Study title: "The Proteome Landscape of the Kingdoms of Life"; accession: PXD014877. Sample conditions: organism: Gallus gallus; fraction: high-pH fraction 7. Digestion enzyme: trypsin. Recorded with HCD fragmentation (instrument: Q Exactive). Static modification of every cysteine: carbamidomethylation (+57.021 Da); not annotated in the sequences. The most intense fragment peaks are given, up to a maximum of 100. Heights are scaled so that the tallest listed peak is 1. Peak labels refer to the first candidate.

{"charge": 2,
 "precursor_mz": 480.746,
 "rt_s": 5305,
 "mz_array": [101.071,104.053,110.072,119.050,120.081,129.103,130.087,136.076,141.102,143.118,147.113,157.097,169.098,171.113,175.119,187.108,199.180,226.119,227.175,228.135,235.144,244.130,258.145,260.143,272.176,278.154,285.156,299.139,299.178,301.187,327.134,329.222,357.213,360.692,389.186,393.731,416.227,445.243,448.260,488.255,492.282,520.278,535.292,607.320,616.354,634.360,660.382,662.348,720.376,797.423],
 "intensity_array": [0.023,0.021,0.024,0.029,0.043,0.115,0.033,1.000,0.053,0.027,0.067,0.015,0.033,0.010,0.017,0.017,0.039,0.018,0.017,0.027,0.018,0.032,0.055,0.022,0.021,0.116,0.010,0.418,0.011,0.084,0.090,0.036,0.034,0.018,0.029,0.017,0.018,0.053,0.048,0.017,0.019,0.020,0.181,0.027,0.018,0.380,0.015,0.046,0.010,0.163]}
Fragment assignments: y1 147.113, y2 278.154, y4 448.260, y5 535.292, y6 634.360, y7 797.423, b2 327.134, y1-H2O 129.103, y1-NH3 130.087, y2-H2O 260.143, y6-H2O 616.354, a2 299.139, internal-GL-CO 143.118, internal-VS-H2O 169.098, internal-GL 171.113, internal-VS 187.108, internal-VSG-H2O 226.119, internal-VSG 244.130, internal-SGL 258.145, internal-VSGL 357.213, internal-SGLM 389.186, Imm-M 104.053, Imm-Y 136.076
Possible identities:
1. YYVSGLMK (0.99)
Modified residues: none; Formula: C45H69N9O12S; Bond coverage: 6 of 7; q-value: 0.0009; Species: Gallus gallus